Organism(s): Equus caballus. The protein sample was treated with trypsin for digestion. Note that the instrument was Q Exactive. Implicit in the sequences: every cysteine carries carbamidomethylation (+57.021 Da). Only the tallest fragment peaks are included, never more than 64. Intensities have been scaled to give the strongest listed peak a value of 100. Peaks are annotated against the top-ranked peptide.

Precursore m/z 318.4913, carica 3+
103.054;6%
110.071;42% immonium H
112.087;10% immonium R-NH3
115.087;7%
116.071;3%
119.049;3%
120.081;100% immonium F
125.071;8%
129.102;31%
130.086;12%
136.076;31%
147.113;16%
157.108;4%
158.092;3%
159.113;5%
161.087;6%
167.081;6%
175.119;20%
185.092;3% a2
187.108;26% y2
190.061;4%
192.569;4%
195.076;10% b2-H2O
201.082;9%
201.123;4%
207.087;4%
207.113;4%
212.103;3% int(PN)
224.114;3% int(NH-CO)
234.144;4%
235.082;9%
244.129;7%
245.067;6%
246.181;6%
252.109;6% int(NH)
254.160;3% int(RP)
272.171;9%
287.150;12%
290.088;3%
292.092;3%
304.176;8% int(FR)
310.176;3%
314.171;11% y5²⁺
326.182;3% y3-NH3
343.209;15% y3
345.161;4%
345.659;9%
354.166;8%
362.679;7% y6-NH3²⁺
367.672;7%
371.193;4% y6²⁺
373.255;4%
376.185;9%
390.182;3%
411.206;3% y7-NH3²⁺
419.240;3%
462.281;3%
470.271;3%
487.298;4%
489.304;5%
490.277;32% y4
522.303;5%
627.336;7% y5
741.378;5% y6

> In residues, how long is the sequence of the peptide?
8 residues long.

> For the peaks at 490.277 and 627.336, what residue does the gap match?
Spacing 137.059 -> histidine (H), residue mass 137.059.

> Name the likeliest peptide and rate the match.
#1 DPNHFRPA - 99%

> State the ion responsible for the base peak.
It is immonium F at m/z 120.081: the immonium ion of phenylalanine.